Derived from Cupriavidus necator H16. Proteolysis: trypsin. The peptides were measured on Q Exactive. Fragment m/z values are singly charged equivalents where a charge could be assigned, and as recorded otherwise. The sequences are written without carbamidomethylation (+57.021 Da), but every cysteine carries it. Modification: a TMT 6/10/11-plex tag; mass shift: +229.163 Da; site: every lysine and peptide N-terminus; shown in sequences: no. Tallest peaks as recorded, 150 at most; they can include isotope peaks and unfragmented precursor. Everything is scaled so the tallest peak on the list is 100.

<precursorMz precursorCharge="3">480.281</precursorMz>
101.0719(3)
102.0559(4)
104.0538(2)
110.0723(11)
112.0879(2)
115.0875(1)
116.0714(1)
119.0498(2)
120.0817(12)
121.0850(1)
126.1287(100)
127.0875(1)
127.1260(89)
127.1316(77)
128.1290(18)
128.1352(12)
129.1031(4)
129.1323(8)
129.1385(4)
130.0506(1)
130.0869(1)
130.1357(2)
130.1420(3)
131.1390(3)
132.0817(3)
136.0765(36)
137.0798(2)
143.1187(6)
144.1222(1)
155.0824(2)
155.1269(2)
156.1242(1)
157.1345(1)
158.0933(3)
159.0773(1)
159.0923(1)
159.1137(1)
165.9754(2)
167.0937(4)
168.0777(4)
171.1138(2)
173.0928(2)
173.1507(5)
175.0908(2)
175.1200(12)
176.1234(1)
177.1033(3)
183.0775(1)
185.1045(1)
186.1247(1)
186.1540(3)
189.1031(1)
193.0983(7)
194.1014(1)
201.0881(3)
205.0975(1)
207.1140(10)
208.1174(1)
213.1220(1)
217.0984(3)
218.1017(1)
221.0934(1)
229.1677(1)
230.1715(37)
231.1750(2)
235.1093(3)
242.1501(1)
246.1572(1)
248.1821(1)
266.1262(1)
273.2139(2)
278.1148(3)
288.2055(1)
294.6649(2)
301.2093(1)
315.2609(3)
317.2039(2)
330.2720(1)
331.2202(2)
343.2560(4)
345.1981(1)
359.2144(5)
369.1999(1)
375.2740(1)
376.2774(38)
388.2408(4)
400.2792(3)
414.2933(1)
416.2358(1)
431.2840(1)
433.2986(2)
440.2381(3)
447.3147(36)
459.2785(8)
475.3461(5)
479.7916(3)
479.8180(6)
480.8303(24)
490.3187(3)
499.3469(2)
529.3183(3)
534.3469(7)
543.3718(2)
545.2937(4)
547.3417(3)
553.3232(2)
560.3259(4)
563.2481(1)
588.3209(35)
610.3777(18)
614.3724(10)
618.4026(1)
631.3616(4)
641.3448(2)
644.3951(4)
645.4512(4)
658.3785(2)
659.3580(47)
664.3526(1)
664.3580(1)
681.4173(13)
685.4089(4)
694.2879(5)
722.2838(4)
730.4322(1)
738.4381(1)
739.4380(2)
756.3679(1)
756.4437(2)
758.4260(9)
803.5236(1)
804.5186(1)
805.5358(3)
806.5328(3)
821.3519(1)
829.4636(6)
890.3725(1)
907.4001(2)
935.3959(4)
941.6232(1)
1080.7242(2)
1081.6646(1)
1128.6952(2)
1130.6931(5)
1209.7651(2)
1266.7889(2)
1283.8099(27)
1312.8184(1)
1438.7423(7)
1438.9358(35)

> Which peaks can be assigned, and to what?
376.2774 = y1; 447.3147 = y2; 610.3777 = y3; 681.4173 = y4; 317.2039 = b1; 388.2408 = b2; 459.2785 = b3; 588.3209 = b4; 659.3580 = b5; 758.4260 = b6; 829.4636 = b7; 641.3448 = b5-H2O; 431.2840 = a3; 560.3259 = a4; 631.3616 = a5; 730.4322 = a6; 143.1187 = int AV-CO; 171.1138 = int AV; 173.0928 = int AE-CO; 183.0775 = int AE-H2O; 201.0881 = int AE; 207.1140 = int AY-CO; 235.1093 = int AY; 242.1501 = int AVA; 102.0559 = imm. E; 136.0765 = imm. Y; 230.1715 = cleaved tag; 126.1287 = tag reporter; 127.1260 = tag reporter; 127.1316 = tag reporter; 128.1290 = tag reporter; 128.1352 = tag reporter; 129.1323 = tag reporter; 129.1385 = tag reporter; 130.1357 = tag reporter; 130.1420 = tag reporter; 131.1390 = tag reporter; 137.0798 = imm. Y 13C; 144.1222 = int AV-CO 13C; 208.1174 = int AY-CO 13C; 231.1750 = cleaved tag 13C

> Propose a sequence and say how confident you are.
{"SAAEAVAYAK": "99%"}

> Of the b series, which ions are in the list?
b1, b2, b3, b4, b5, b6 and b7.

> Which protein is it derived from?
Aspartyl/glutamyl-tRNA(Asn/Gln) amidotransferase subunit B (gatB, Q0KFG1), residues 166 to 175.